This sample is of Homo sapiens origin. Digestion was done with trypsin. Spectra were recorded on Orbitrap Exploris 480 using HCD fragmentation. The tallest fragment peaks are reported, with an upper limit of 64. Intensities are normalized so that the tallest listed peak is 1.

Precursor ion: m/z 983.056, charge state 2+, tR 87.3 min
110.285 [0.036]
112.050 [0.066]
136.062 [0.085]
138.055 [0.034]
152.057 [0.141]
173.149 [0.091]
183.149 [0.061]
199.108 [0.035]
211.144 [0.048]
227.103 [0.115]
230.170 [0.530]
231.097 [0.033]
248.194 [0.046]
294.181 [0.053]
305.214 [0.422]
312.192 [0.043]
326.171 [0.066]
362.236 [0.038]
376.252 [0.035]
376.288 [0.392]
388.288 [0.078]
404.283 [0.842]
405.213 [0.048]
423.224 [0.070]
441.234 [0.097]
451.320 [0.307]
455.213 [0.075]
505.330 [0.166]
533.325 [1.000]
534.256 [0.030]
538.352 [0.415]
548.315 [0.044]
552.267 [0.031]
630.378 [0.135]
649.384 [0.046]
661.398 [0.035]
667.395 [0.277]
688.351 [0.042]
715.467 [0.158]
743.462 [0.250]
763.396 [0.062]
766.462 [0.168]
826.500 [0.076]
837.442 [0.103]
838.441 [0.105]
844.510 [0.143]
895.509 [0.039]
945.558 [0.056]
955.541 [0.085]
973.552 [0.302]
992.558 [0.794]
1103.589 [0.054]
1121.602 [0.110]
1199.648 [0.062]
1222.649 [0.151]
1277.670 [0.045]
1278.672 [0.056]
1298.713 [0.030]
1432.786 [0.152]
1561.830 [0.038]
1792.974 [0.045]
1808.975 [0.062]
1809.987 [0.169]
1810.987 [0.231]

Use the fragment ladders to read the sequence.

The precursor ion (m/z 983.056, charge 2+) has a neutral mass of 1964.097 Da.

The y ions, taken from the C-terminus, build up from water plus a proton (19.018):
y1 451.320: +432.302 = K(+304.21)
y2 538.352: +87.032 = S
y3 667.395: +129.043 = E
y4 766.462: +99.067 = V
y5 895.509: +129.047 = E
y6 992.558: +97.049 = P
y7 1121.602: +129.044 = E
y8 1222.649: +101.047 = T
y10 1432.786: +210.137 = perhaps L/I + P (order unknown)
y11 1561.830: +129.044 = E
The last y ion falls 403.27 short of MH+, which corresponds to V with the terminal +304.21

Start at 1.007 (a proton) and follow the b series from the N-terminus:
b1 404.283: +403.276 = V with the terminal +304.21
b2 533.325: +129.042 = E
b3 630.378: +97.053 = P
b4 743.462: +113.084 = L/I
b5 844.510: +101.048 = T
b6 973.552: +129.042 = E
b8 1199.648: +226.096 = perhaps E + P (order unknown)
b9 1298.713: +99.065 = V
The last b ion falls 648.38 short of MH+ minus water, which corresponds to a gap of unknown composition

The spectrum is assigned to (tmtpro)-VEPITEPEVESK(tmtpro), calculated mass 1964.096 Da. Caveat: nothing in these steps tells L from I.

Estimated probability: 99%
What each peak is: internal PI-28 (183.149), internal EP-28 (199.108), internal PI (211.144), internal EP (227.103), internal TE (231.097), internal PIT-18 (294.181), intact tag (305.214), internal PIT (312.192), internal PEV (326.171), a1 (376.288), b1 (404.283), internal EPIT (441.234), y1 (451.320), internal EPEV (455.213), a2 (505.330), b2 (533.325), y2 (538.352), b3 (630.378), y3-18 (649.384), y3 (667.395), a4 (715.467), b4 (743.462), y4 (766.462), b5-18 (826.500), b5 (844.510), y5 (895.509), a6 (945.558), b6-18 (955.541), b6 (973.552), y6 (992.558), y7-18 (1103.589), y7 (1121.602), b8 (1199.648), y8 (1222.649), b9 (1298.713), y10 (1432.786), y11 (1561.830)